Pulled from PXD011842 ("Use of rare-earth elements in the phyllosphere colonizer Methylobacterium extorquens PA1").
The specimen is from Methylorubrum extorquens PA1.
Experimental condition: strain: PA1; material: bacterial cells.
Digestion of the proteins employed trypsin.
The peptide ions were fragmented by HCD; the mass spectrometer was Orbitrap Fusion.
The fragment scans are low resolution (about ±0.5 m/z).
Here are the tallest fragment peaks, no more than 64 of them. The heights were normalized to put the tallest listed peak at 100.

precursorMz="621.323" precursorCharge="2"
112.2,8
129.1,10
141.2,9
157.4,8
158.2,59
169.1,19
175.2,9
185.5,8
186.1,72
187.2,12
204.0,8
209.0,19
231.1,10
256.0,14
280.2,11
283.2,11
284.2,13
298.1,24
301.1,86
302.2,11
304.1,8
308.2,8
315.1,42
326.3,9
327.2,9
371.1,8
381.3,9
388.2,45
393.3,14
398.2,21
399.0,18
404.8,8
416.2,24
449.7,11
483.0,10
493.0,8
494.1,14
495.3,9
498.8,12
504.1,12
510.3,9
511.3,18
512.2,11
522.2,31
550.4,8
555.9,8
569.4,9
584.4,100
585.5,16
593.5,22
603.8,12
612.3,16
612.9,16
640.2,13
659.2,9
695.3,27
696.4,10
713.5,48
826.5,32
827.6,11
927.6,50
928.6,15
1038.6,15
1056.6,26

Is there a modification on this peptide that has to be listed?
Nope.

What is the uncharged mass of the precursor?
That works out to 1240.631 Da: (m/z − 1.00728) × 2.

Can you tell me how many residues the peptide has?
Number of residues: 12.

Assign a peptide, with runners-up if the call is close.
1. NAETIEPVSPGK | 99%

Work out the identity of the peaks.
ion	m/z
y6	584.4
y3	301.1
b2	186.1
a2	158.2
y9	927.6
y7	713.5
y4	388.2
b3	315.1
y8	826.5
y10	1056.6
b3-NH3	298.1
b4	416.2
b4-H2O	398.2
b2-NH3	169.1
b5-H2O	511.3
y6 isotope	585.5
precursor-H2O^2	612.3
b10	1038.6
y9 isotope	928.6
y3-NH3	284.2
y8 isotope	827.6
y3-H2O	283.2
y1-H2O	129.1
y4-NH3	371.1

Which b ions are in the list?
b2, b3, b4 and b10.

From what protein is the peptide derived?
Capsule biosynthesis protein (KEC54_22945, A0AAX3WCM9), residues 36 to 47; the same sequence is also encoded elsewhere (other genes: 2).

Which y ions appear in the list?
y3, y4, y6, y7, y8, y9 and y10.

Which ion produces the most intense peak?
The peak at m/z 584.4 is assigned to y6, which represents the last 6 residues (PVSPGK), charge 1+.